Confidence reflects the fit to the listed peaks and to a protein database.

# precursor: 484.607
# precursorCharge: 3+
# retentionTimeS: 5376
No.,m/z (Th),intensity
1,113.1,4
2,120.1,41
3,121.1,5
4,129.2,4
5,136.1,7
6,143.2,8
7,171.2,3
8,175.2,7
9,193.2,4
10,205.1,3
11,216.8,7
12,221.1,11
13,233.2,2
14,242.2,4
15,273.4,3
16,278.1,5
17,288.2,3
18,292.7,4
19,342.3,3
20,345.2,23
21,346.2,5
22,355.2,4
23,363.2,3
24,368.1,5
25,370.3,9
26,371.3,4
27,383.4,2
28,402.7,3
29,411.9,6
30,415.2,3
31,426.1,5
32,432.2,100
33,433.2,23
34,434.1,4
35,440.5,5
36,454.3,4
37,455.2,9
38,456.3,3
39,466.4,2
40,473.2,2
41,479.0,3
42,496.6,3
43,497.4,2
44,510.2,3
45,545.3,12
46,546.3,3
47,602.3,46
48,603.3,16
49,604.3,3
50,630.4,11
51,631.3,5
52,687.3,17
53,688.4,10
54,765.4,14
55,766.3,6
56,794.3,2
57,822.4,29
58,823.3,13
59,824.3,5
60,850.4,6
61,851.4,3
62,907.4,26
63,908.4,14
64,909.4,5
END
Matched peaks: y(1) 175.2 | y(2) 288.2 | y(3) 345.2 | y(4) 432.2 | y(5) 545.3 | y(6) 602.3 | b(8) 850.4 | b(9) 907.4 | b(9)++ 454.3 | y(4)-NH3 415.2 | b(13)-H2O++ 630.4 | F immonium 120.1 | y(4) iso1 433.2 | y(5) iso1 546.3 | y(6) iso1 603.3 | b(8) iso1 851.4 | b(9) iso1 908.4
Peptide: KSGLLFGM[Oxidation]GLSGIR [99%]
Modified residues: oxidation on M8; Elemental formula: C64H110N18O18S; Theoretical neutral mass: 1450.7966 Da; Source protein: Ankyrin repeat domain-containing protein 11 (Ankrd11, E9Q4F7); Location: 93-106; Protein's organism: Mus musculus; Precursor neutral mass: 1450.799 Da

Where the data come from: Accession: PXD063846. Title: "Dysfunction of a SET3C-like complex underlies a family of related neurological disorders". The sample was sourced from Mus musculus. Sample conditions: material: cells; treatment: bait: wild-type EGFP-ANKRD11. Proteins were proteolysed with trypsin. Fragmented using HCD. Expect fragment mass errors of up to 0.5 m/z.